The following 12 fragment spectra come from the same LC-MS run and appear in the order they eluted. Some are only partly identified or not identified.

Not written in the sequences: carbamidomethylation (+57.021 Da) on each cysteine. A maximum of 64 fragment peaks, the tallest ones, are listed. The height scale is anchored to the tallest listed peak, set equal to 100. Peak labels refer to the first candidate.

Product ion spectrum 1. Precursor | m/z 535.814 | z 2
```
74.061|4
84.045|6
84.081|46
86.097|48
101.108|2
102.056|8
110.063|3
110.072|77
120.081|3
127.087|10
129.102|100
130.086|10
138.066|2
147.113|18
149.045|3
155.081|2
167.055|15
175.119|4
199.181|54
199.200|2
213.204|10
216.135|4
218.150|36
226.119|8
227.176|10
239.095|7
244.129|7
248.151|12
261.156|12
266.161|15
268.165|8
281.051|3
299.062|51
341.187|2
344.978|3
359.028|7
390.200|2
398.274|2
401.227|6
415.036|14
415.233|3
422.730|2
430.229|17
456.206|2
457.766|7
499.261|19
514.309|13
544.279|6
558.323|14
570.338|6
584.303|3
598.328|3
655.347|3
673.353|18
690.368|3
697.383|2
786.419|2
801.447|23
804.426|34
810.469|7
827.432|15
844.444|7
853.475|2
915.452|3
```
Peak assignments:
147.113 y1 +K
218.150 y2 +A
430.229 y4 +PD
558.323 y5 +K
673.353 y6 +D
844.444 y7 +K[Carbamyl]
422.730 y7++
227.176 b2 +LI
398.274 b3 +K[Carbamyl]
853.475 b7
129.102 y1-H2O
130.086 y1-NH3
655.347 y6-H2O
827.432 y7-NH3
248.151 b4-H2O++
199.181 a2
415.233 internal K[Carbamyl]DK
456.206 internal DKPD
84.081 imm(K-NH3)
86.097 imm(L/I)
101.108 imm(K)
Best hit: LIK[Carbamyl]DKPDAK 0.80 or [Carbamyl]-LIKDKPDAK 0.10
Localization is not certain.

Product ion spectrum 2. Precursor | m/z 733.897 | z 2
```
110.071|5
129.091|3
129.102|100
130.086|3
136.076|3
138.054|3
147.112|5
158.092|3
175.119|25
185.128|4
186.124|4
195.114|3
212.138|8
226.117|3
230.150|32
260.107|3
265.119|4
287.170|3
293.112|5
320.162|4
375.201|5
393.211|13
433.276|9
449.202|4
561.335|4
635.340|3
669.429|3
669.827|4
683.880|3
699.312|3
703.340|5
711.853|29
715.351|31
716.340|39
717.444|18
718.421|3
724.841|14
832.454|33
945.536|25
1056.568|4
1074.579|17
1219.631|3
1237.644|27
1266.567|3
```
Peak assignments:
147.112 y1 +K
433.276 y4 +TGK
561.335 y5 +Q
832.454 y8 +N[Deamidated]GV
945.536 y9 +L
1074.579 y10 +E
1237.644 y11 +Y
230.150 b2 +TK
393.211 b3 +Y
635.340 b5 +EL
129.102 y1-H2O
130.086 y1-NH3
1056.568 y10-H2O
1219.631 y11-H2O
212.138 b2-H2O
375.201 b3-H2O
287.170 internal TGK
136.076 imm(Y)
Best hit: TKYELN[Deamidated]GVQTGKK 0.95
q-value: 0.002

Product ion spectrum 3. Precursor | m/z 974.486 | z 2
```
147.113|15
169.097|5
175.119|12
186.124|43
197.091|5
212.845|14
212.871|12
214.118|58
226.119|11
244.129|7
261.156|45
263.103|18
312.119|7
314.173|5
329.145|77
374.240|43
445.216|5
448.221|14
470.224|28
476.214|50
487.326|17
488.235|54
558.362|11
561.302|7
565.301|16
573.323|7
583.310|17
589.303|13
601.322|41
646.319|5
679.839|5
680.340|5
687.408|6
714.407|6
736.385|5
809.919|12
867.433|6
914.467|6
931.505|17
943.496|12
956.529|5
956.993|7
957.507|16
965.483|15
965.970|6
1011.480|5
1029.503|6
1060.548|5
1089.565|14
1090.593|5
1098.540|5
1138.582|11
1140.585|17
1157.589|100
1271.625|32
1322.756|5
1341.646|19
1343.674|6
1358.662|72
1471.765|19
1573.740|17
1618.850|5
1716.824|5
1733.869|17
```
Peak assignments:
147.113 y1 +K
261.156 y2 +N
374.240 y3 +I
931.505 y8
1060.548 y9 +E
1157.589 y10 +P
1271.625 y11 +N
1358.662 y12 +S
679.839 y12++
1471.765 y13 +I
736.385 y13++
1618.850 y14 +F
809.919 y14++
1733.869 y15 +D
867.433 y15++
214.118 b2 +NV
329.145 b3 +D
476.214 b4 +F
589.303 b5 +I
1573.740 b14
244.129 y2-NH3
914.467 y8-NH3
1140.585 y10-NH3
1341.646 y12-NH3
1716.824 y15-NH3
197.091 b2-NH3
312.119 b3-NH3
186.124 a2
448.221 a4
561.302 a5
965.483 parent-NH3++
263.103 internal DF
680.340 y12++ isotope
Best hit: NVDFISNPEGSRQEINK as its M+1 isotope 0.99
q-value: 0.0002

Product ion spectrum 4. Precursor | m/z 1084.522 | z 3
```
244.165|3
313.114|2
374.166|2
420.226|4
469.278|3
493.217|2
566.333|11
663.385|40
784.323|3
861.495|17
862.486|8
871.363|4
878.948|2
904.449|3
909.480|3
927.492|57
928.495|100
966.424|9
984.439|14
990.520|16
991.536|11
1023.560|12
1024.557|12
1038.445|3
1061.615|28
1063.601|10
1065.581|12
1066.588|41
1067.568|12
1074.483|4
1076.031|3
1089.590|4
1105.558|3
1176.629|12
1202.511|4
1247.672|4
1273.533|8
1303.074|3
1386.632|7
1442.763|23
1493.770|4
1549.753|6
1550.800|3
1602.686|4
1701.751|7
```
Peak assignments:
244.165 y2 +PK
469.278 y4 +PQ
566.333 y5 +P
663.385 y6 +P
861.495 y8 +PT
990.520 y9 +E
1089.590 y10 +V
1176.629 y11 +S
1247.672 y12 +A
784.323 b7
871.363 b8 +S
984.439 b9 +I
1273.533 b12 +SSD
1386.632 b13 +I
1602.686 b15 +SE
1701.751 b16 +V
966.424 b9-H2O
374.166 internal SSQA
420.226 internal PPPQ
Best hit: HTQSDNTSISSDISEVSSQASVEPTPPPQPK as its M+1 isotope 0.98
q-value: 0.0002

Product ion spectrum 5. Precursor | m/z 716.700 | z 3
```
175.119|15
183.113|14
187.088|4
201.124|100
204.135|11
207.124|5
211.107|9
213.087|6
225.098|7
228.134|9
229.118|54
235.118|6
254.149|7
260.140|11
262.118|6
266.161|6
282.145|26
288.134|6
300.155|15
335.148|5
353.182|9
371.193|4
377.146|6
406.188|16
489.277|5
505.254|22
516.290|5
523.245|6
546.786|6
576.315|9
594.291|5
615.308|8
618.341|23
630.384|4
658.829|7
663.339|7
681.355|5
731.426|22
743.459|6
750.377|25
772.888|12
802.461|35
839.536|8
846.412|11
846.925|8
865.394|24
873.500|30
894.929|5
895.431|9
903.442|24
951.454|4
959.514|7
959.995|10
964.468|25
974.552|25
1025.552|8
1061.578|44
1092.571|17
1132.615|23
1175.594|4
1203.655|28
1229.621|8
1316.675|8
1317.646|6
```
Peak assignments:
175.119 y1 +R
489.277 y5
576.315 y6 +S
663.339 y7 +S
750.377 y8 +S
865.394 y9 +D
964.468 y10 +V
1092.571 y11 +K
546.786 y11++
1229.621 y12 +H
615.308 y12++
1316.675 y13 +S
658.829 y13++
772.888 y15++ +DI
846.412 y16++ +F
903.442 y17++ +N
959.995 y18++ +L
229.118 b2 +DL
894.929 y17-NH3++
951.454 y18-NH3++
211.107 b2-H2O
201.124 a2
225.098 internal SH
228.134 internal LN
262.118 internal NF
266.161 internal HK
377.146 internal NFD
895.431 y17-NH3++ isotope
Best hit: DLLNFDISHKVDSSSGSIGR as its M+1 isotope 0.99
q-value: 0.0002

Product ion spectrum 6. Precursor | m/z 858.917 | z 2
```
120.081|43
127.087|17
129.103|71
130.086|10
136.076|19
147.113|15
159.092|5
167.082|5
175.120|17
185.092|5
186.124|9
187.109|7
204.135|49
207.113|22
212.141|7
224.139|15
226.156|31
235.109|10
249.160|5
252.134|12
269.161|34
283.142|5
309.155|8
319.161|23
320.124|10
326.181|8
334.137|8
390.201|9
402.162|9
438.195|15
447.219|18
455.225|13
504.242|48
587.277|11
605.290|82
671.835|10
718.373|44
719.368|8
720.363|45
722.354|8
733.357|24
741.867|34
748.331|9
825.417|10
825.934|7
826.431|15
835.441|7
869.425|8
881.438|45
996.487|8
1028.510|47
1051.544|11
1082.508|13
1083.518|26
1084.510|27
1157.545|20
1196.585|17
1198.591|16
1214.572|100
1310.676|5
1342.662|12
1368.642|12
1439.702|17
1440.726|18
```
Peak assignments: none made
Best hit: no peptide assigned

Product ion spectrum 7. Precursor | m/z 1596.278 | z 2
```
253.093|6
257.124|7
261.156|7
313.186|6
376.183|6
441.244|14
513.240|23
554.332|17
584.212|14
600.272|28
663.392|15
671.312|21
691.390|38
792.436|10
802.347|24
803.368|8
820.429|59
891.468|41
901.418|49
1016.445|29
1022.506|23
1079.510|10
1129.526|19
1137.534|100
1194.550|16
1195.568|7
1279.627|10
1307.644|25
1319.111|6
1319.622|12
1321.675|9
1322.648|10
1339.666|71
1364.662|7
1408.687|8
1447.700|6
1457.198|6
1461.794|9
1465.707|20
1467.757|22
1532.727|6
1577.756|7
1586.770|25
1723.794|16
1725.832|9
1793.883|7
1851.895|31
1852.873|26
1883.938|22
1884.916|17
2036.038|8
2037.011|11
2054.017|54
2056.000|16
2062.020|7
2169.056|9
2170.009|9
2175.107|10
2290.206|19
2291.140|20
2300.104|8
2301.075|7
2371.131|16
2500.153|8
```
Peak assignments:
261.156 y2 +NK
376.183 y3 +D
513.240 y4 +H
600.272 y5 +S
671.312 y6 +A
802.347 y7 +M
901.418 y8 +V
1016.445 y9 +D
1129.526 y10 +I
1339.666 y12 +PI
1467.757 y13 +K
1725.832 y15 +EE
1883.938 y17 +GT
2054.017 y19 +GL
2169.056 y20 +D
2300.104 y21 +M
2371.131 y22 +A
2500.153 y23 +E
1319.111 y24++ +H
313.186 b3 +LAQ
441.244 b4 +Q
554.332 b5 +L
691.390 b6 +H
820.429 b7 +E
891.468 b8 +A
1022.506 b9 +M
1137.534 b10 +D
1194.550 b11 +G
1307.644 b12 +L
1364.662 b13 +G
1465.707 b14 +T
1723.794 b16 +EE
1851.895 b17 +K
2062.020 b19 +PI
2175.107 b20 +I
1322.648 y12-NH3
2037.011 y19-NH3
1447.700 b14-H2O
1457.198 b27-NH3++
663.392 a6
792.436 a7
1586.770 parent-H2O++
253.093 internal HD
257.124 internal QQ
1319.622 y24++ isotope
Best hit: LAQQLHEAMDGLGTEEKPIIDVMASHDNK as its M+1 isotope 0.99
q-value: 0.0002

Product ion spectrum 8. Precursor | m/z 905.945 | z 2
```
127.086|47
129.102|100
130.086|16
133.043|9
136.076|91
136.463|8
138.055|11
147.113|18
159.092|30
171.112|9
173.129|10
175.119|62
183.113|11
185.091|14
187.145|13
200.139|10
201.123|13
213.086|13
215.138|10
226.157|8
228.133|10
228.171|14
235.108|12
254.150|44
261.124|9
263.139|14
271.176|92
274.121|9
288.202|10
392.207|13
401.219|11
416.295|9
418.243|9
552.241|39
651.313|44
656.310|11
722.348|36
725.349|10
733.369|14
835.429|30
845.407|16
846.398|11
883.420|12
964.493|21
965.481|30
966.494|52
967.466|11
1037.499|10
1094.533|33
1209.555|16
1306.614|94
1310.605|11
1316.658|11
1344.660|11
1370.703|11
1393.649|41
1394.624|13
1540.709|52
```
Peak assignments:
147.113 y1 +K
392.207 y4 +TGS
552.241 y5 +C
651.313 y6 +V
722.348 y7 +A
835.429 y8 +L
1037.499 y10 +AM
1094.533 y11 +G
1209.555 y12 +D
1306.614 y13 +P
1393.649 y14 +S
1540.709 y15 +F
271.176 b2 +VK[Carbamyl]
418.243 b3 +F
845.407 b8
129.102 y1-H2O
130.086 y1-NH3
254.150 b2-NH3
401.219 b3-NH3
171.112 internal AV
185.091 internal SP
213.086 internal PD
235.108 internal FS
133.043 imm(C(cam))
Best hit: VK[Carbamyl]FSPDGAMLAVCTGSK 0.85

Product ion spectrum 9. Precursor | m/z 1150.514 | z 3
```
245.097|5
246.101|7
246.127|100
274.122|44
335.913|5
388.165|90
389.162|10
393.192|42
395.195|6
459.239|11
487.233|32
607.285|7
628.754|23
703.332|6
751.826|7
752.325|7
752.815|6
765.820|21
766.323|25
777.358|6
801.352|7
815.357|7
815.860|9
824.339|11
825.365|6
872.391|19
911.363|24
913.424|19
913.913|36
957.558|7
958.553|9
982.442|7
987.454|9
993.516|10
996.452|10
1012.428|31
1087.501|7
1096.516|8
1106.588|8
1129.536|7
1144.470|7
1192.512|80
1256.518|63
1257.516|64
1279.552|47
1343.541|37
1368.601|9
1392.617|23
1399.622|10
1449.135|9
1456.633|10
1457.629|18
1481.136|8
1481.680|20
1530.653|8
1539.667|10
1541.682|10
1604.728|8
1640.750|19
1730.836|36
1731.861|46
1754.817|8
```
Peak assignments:
393.192 y3 +MSR
607.285 y5 +VD
824.339 y7 +GC
911.363 y8 +S
1012.428 y9 +T
1256.518 y11 +PM[Oxidation]
628.754 y11++
1343.541 y12 +S
1456.633 y13 +L
1399.622 y24++
1481.136 y25++ +Y
1530.653 y26++ +V
274.122 b2 +CI
388.165 b3 +N
487.233 b4 +V
766.323 b12++
815.860 b13++ +V
872.391 b14++ +L
996.452 b16++ +TF
1096.516 b18++ +LS
246.101 y4-NH3++
1192.512 y11-CH4SO
1640.750 y15-CH4SO
913.913 b15-H2O++
987.454 b16-H2O++
1087.501 b18-H2O++
246.127 a2
459.239 a4
245.097 internal PM[Oxidation]
1257.516 y11 isotope
1457.629 y13 isotope
Best hit: CINVYCQFN[Deamidated]HGHVLTFLSPM[Oxidation]TSGCVDMSR as its M+2 isotope 0.70 or CINVYCQ[Deamidated]FNHGHVLTFLSPM[Oxidation]TSGCVDMSR as its M+2 isotope 0.15 or CINVYCQFNHGHVLTFLSPM[Oxidation]TSGCVDMSR as its M+3 isotope 0.05
A deamidated peptide is hard to tell from a heavier isotope of the unmodified one.

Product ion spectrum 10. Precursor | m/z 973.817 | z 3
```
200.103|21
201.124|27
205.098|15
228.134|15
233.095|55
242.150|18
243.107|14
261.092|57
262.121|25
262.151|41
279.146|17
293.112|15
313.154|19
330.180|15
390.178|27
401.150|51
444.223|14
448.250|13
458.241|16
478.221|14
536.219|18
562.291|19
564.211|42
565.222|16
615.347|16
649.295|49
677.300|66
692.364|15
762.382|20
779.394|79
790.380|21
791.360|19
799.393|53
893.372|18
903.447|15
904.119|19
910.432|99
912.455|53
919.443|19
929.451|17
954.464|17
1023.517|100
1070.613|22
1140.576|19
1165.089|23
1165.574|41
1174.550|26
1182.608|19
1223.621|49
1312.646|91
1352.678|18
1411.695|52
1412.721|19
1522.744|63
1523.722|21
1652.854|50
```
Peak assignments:
262.151 y2 +SR
478.221 y4 +SE
692.364 y6 +LT
779.394 y7 +S
910.432 y8 +M
1023.517 y9 +L
1223.621 y11 +SI
261.092 b2 +ME
233.095 a2
Best hit: MEVNSEYEQVKDIQSILMSLTSESR as its M+3 isotope 0.65 or MEVNSEYEQVKDIQ[Deamidated]SILMSLTSESR as its M+2 isotope 0.15 or MEVN[Deamidated]SEYEQVKDIQSILMSLTSESR as its M+2 isotope 0.05
A deamidated peptide is hard to tell from a heavier isotope of the unmodified one.

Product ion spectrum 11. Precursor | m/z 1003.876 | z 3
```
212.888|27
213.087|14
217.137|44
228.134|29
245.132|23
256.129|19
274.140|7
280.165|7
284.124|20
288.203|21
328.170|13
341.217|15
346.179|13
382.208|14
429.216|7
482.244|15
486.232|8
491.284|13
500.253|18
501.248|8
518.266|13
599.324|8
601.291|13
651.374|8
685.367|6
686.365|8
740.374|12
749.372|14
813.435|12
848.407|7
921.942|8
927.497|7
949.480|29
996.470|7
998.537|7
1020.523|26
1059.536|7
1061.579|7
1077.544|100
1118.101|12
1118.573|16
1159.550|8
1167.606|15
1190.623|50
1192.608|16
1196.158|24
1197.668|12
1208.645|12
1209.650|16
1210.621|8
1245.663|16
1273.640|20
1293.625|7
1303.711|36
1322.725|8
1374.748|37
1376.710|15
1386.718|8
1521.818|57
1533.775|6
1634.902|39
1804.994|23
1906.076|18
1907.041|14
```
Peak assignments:
491.284 y4
749.372 y6 +EE
949.480 y8 +SL
1020.523 y9 +A
1077.544 y10 +G
1190.623 y11 +L
1303.711 y12 +L
1374.748 y13 +A
1521.818 y14 +F
1634.902 y15 +I
1804.994 y17 +GI
1906.076 y18 +T
1118.101 y21++ +NSQ
1196.158 y23++ +GV
1245.663 y24++ +V
245.132 b2 +ML
346.179 b3 +T
518.266 b5 +TA
1059.536 y10-H2O
1322.725 y26-H2O++
328.170 b3-H2O
429.216 b4-H2O
500.253 b5-H2O
599.324 b6-H2O
217.137 a2
228.134 internal AVG
256.129 internal TTA-H2O
274.140 internal TTA
Best hit: MLTTAVGVNSQTGIIFALLGASLEESEKK as its M+2 isotope 0.99
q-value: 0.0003

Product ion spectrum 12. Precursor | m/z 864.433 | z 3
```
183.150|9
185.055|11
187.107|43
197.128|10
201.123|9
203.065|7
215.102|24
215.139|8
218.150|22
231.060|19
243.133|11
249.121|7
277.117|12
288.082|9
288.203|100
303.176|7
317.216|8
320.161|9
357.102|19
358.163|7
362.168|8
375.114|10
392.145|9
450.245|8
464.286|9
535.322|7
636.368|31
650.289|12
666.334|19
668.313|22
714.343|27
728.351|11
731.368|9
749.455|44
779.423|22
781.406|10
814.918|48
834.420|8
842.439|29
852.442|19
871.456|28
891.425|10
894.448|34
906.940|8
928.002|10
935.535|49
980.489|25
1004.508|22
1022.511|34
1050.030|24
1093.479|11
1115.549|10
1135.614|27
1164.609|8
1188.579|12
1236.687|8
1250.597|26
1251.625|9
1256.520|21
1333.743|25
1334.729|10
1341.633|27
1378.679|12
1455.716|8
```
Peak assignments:
218.150 y2 +AK
317.216 y3 +V
464.286 y4 +F
535.322 y5 +A
636.368 y6 +T
749.455 y7 +L
935.535 y8 +W
1236.687 y11 +TSL
1333.743 y12 +P
231.060 b2 +DD
288.082 b3 +G
375.114 b4 +S
1256.520 b11
201.123 y2-NH3
357.102 b4-H2O
203.065 a2
320.161 internal TAF
362.168 internal YPT
Best hit: DDGSFAAWKN[Deamidated]YPTSLWLTAFVAK as its M+2 isotope 0.80 or DDGSFAAWKNYPTSLWLTAFVAK as its M+3 isotope 0.05
A deamidated peptide is hard to tell from a heavier isotope of the unmodified one.

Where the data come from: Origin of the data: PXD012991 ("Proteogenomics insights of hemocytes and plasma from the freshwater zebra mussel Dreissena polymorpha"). Source organism: Dreissena polymorpha. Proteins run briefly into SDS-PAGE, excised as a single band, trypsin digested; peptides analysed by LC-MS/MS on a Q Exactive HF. Digestion of the proteins employed trypsin.